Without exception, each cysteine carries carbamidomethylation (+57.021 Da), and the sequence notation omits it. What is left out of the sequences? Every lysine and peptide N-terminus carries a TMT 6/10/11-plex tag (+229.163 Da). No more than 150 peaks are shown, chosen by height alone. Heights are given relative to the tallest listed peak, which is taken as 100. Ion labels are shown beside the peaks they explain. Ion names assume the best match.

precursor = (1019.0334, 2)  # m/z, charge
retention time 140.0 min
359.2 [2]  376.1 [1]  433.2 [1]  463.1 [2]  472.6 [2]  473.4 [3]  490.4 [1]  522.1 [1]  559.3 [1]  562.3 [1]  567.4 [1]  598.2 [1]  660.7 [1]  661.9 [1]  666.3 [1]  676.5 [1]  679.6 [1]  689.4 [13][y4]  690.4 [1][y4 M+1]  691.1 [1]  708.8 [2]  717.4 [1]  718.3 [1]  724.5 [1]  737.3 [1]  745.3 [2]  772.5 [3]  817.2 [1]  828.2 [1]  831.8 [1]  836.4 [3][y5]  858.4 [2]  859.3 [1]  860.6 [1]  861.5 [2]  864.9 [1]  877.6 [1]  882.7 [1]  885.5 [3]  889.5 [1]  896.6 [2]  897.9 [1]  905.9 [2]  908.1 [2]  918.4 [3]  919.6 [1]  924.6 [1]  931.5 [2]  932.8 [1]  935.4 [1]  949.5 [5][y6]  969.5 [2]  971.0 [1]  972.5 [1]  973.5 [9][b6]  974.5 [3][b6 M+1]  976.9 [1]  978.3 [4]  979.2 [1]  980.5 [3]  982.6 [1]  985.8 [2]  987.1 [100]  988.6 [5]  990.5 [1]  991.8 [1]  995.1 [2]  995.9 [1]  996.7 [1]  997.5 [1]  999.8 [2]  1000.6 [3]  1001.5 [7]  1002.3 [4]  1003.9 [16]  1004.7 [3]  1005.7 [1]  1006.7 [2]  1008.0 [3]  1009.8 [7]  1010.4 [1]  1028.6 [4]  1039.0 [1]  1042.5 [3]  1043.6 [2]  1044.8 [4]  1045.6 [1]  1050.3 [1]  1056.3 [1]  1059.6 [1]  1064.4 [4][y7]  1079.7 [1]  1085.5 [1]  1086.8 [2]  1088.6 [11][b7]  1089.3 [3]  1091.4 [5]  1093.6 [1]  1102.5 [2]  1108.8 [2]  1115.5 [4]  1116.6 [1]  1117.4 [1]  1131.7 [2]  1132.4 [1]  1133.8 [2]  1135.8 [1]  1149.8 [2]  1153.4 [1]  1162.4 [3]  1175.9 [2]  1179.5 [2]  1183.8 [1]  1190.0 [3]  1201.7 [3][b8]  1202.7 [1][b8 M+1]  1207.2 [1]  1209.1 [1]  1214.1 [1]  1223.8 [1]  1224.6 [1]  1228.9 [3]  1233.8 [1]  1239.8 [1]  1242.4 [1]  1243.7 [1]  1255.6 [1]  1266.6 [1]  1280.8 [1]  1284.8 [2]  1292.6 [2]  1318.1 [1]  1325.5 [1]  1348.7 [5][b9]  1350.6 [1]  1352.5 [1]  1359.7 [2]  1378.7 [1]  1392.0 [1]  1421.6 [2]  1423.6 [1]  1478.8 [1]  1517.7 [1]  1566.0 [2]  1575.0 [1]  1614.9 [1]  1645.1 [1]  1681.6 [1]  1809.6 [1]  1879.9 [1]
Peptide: ELSWLDDLM(ox)PESK 99%
Modified residues: oxidation on M9
Elemental formula: C85[13C]8H147N17[15N]2O29S
Precursor error: -1.0 ppm
Explained intensity: 14%
Bond coverage: 4 of 12

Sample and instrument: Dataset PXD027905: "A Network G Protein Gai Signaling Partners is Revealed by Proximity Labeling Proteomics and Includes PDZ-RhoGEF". The specimen is from Homo sapiens. Digestion: trypsin. Instrument: Orbitrap Fusion (fragmentation by CID). Fragment m/z values are accurate only to about 0.5.